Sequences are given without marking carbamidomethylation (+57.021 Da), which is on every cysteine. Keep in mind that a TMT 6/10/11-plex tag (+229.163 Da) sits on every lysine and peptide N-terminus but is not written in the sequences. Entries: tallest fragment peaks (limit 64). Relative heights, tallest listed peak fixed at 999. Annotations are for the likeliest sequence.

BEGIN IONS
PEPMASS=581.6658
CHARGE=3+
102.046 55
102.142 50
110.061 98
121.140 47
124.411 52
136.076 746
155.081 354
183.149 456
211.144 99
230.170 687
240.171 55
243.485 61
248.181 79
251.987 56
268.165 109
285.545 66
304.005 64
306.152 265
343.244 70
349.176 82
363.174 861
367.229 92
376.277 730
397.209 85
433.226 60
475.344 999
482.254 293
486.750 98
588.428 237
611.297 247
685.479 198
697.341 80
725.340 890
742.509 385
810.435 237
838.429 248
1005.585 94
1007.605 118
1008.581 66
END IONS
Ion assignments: y1 +K 376.277, y2 +V 475.344, y3 +I 588.428, y4 +P 685.479, y4++ 343.244, y5 +G 742.509, b1 +H 367.229, b2 +D 482.254, b3 +E 611.297, b3++ 306.152, b4 +N 725.340, b4++ 363.174, b5 +L 838.429, a4 697.341, a5 810.435, int(GP) 155.081, int(PI-CO) 183.149, int(PI) 211.144, int(GPI) 268.165, imm. Y 136.076, cleaved tag 230.170
Possible sequences:
  HDENLYGPIVK 0.99
Elemental formula: C74[13C]8H129N17[15N]2O22
Precursor mass error: -0.7 ppm
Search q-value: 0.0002
Protein match: Protein O-glucosyltransferase 2 (POGLUT2, Q6UW63)
Location: 342-352
Species: Homo sapiens
Neutral mass: 1741.976 Da
Stretches of unproven order: none

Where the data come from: The sample was obtained from Homo sapiens. The sample: material: secretome (cell culture supernatant). For digestion, trypsin was used. The instrument was Q Exactive.